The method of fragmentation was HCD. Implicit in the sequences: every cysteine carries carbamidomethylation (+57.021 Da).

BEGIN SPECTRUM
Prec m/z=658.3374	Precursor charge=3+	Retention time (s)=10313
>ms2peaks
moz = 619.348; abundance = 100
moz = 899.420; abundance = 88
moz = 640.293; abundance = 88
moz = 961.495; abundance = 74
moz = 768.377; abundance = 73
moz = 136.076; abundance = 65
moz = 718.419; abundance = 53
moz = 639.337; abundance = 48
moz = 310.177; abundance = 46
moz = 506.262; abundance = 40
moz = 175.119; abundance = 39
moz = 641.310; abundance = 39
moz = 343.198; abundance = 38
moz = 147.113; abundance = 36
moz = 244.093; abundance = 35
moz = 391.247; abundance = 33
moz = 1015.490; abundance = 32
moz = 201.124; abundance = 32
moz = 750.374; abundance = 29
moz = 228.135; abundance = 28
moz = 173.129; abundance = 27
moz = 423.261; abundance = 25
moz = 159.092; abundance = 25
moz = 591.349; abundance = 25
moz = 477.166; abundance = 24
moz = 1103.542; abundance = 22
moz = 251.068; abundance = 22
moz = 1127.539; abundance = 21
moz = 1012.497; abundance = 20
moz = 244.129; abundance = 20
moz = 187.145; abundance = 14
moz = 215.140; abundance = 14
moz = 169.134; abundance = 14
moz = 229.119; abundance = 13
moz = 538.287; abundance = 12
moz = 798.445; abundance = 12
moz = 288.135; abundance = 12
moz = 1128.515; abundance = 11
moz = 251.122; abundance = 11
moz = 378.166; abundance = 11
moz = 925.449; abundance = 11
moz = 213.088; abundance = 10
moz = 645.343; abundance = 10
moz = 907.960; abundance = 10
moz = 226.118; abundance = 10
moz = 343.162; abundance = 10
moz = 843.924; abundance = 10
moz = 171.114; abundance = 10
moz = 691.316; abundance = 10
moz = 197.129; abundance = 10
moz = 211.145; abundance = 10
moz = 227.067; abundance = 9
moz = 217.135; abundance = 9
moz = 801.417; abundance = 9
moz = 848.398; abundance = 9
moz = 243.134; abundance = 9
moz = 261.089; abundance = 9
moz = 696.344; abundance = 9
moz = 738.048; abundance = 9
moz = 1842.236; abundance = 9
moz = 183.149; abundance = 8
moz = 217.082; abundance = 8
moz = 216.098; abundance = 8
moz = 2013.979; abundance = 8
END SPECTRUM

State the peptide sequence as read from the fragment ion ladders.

A precursor at m/z 658.3374 with charge 3+ means a neutral mass of 1971.990 Da.

For the y series, read from the C-terminus and start from water plus a proton (19.018):
y1 147.113: +128.095 = K
y2 310.177: +163.064 = Y
y3 423.261: +113.084 = L/I
y4 538.287: +115.026 = D
y5 639.337: +101.050 = T
y6 768.377: +129.040 = E
y7 899.420: +131.043 = M
y8 1012.497: +113.077 = L/I
y9 1127.539: +115.042 = D
The last y ion falls 845.46 short of MH+, which corresponds to a gap of unknown composition

b series from the N-terminal end, starting value H+ (1.007):
b2 244.129: +243.122 = possibly D + K, or R + S
b3 343.198: +99.069 = V
b4 506.262: +163.064 = Y
b5 619.348: +113.086 = L/I
b6 718.419: +99.071 = V
b8 961.495: +243.076 = possibly D + Q, or E + N

Joining the ladders at b 718.419 and y 1127.539: 128.05 = Q

From these steps alone: <243.122>VYLVQDLMETDLYK. I and L are not distinguished.

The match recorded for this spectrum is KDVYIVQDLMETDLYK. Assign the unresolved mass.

243.122: KD, 243.122 by calculation
Calculated mass 1971.986 Da; observed 1971.990 Da.

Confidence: near certain, 99%
Peak annotations: 147.113 (y1), 310.177 (y2), 423.261 (y3), 538.287 (y4), 639.337 (y5), 768.377 (y6), 899.420 (y7), 1012.497 (y8), 1127.539 (y9), 244.129 (b2), 343.198 (b3), 506.262 (b4), 619.348 (b5), 718.419 (b6), 961.495 (b8), 750.374 (y6-H2O), 226.118 (b2-H2O), 591.349 (a5), 201.124 (int DL-CO), 216.098 (int QD-CO), 217.082 (int TD), 228.135 (int VQ), 229.119 (int DL), 244.093 (int QD), 261.089 (int ME), 343.162 (int VQD), 378.166 (int DVY), 477.166 (int METD), 136.076 (immonium Y)